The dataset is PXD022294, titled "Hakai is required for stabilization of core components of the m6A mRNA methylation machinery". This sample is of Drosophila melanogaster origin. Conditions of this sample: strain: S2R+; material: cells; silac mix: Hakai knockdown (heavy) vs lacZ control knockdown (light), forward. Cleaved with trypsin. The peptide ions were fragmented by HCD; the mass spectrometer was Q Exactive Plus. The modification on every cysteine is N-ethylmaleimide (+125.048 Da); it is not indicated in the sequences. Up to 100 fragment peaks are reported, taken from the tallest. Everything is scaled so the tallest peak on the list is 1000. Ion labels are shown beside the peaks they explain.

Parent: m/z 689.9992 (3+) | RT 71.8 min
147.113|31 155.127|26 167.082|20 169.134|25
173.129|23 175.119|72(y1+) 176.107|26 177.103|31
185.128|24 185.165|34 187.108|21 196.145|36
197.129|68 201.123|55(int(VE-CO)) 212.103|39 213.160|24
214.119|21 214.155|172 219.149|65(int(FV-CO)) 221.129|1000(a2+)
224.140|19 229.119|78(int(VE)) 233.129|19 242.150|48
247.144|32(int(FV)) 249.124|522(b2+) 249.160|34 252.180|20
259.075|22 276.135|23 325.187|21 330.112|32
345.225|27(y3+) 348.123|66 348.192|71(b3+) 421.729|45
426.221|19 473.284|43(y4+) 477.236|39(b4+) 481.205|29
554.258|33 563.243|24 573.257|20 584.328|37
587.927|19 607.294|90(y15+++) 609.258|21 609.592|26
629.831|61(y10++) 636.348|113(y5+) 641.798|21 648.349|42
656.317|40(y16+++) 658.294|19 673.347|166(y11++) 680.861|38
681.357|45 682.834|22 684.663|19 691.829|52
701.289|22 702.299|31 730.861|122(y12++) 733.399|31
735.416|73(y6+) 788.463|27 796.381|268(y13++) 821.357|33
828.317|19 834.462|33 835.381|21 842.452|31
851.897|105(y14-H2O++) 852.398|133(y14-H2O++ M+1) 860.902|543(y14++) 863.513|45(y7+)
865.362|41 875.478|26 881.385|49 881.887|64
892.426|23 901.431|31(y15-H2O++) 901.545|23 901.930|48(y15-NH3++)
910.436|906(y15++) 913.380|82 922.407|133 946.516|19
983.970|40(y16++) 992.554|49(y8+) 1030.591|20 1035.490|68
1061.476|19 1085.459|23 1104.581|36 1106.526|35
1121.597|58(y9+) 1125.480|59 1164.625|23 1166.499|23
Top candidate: TFVEMDSHEEKVYQAVR [high]
PTMs: none
Precursor mass error: +1.3 ppm
Matched intensity: 66%
Bond coverage: 15 of 16
Order not fixed by the main ion series: A15-V16